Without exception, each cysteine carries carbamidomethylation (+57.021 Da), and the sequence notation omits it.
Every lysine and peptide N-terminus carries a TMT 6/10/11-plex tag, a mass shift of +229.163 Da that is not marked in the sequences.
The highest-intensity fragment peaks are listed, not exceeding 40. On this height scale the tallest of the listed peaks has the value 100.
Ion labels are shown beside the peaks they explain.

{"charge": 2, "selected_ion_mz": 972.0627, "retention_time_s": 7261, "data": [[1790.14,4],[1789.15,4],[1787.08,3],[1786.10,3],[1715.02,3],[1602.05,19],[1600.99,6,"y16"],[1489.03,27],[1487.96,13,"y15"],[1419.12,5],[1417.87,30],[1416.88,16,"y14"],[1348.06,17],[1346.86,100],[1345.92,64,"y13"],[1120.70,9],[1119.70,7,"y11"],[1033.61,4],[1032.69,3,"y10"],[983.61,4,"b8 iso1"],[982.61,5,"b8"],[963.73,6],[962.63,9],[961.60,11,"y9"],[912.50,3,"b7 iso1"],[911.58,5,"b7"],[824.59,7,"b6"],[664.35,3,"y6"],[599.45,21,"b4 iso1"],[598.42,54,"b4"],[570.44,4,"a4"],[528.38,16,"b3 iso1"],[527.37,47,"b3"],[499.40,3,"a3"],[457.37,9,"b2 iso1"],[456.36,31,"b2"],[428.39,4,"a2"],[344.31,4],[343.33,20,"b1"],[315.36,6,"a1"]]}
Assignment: LLAAPESAPTVAVYGVR (confidence 0.99)
Calculated monoisotopic mass: 1942.1091 Da
Error: +0.9 ppm
Matched intensity: 60%
Protein's organism: Paratrimastix pyriformis

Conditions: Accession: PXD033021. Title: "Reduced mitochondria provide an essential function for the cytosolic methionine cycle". The sample comes from Paratrimastix pyriformis. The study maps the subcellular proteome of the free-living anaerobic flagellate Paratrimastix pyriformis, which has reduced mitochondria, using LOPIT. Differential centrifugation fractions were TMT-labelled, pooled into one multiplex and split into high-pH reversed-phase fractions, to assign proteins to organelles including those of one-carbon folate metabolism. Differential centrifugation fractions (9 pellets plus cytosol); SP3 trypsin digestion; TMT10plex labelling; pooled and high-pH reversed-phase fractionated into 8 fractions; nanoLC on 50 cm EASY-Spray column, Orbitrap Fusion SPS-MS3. Experimental condition: material: cells; tmt channels: differential centrifugation subcellular fractions (LOPIT). The peptides come from proteins digested with trypsin. Fragmentation: CID; instrument: Orbitrap Fusion. Fragment m/z values are accurate only to about 0.5.